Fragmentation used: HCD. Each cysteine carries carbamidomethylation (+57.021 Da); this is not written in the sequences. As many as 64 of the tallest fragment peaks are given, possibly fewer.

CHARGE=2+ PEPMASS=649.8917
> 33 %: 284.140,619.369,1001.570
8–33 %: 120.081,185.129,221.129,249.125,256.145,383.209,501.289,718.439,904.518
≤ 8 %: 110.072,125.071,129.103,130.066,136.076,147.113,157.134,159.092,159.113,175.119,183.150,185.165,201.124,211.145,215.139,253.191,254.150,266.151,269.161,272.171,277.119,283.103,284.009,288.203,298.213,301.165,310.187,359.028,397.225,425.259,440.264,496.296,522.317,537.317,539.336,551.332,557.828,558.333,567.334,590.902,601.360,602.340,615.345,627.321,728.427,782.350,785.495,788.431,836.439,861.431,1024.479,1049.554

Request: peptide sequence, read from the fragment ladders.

Charge 2+ and m/z 649.8917 put the neutral mass of the precursor at 1297.769 Da.

y series | from C-terminus | start H2O + H+ (19.018):
y1 175.119: +156.101 = R
y2 288.203: +113.084 = L/I
y3 425.259: +137.056 = H
y4 522.317: +97.058 = P
y5 619.369: +97.052 = P
y6 718.439: +99.070 = V
y7 904.518: +186.079 = W
y8 1001.570: +97.052 = P
From the last y ion to the whole peptide (MH+): 297.21 = residues left unassigned

Series: b; read from: N-terminus; start: a proton (1.007):
b2 185.129: +184.122 = possibly A + L/I (order not shown)
b3 298.213: +113.084 = L/I

Together the steps give (184.122 Da)LPWVPPHLR, with each open stretch written as its mass. I and L are not distinguished.

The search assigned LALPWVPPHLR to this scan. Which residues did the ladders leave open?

184.122 = LA (calculated 184.121)
Total: 1297.766 Da calculated, 1297.769 Da from the precursor.

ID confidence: 99%
Labelled peaks: 110.072 -> Imm-H, 157.134 -> a2, 159.092 -> Imm-W, 175.119 -> y1, 183.150 -> LP-CO internal, 185.129 -> b2, 211.145 -> LP internal, 256.145 -> PW-CO internal, 284.140 -> PW internal, 288.203 -> y2, 298.213 -> b3, 310.187 -> y5 2+, 383.209 -> PWV internal, 397.225 -> LPW internal, 425.259 -> y3, 496.296 -> LPWV internal, 501.289 -> y8 2+, 522.317 -> y4, 557.828 -> y9 2+, 602.340 -> y5-NH3, 619.369 -> y5, 718.439 -> y6, 904.518 -> y7, 1001.570 -> y8